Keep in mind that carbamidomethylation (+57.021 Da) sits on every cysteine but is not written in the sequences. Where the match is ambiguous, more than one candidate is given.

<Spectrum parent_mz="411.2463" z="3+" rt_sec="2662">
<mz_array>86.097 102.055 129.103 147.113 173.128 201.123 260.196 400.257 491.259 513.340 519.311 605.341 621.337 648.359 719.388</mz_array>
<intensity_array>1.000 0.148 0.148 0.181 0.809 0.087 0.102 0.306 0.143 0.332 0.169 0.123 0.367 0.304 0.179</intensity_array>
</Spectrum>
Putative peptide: KLSAIAESATLK
Est. probability: 0.99
Precursor mass error: -1.0 ppm; Matched intensity: 86%; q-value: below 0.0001; Observed mass: 1230.717 Da; Order not shown by the fragments: K1-A4, S8-T10
Peaks accounted for: 147.113 y1, 260.196 y2, 519.311 y5, 648.359 y6, 719.388 y7, 400.257 b4, 513.340 b5, 129.103 y1-H2O, 173.128 int(LS-CO), 201.123 int(LS), 86.097 imm L/I, 102.055 imm E

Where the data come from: Taxon: Microbacterium sp. The sample: strain: Viu2A. Digest: trypsin. MS instrument: Q Exactive HF.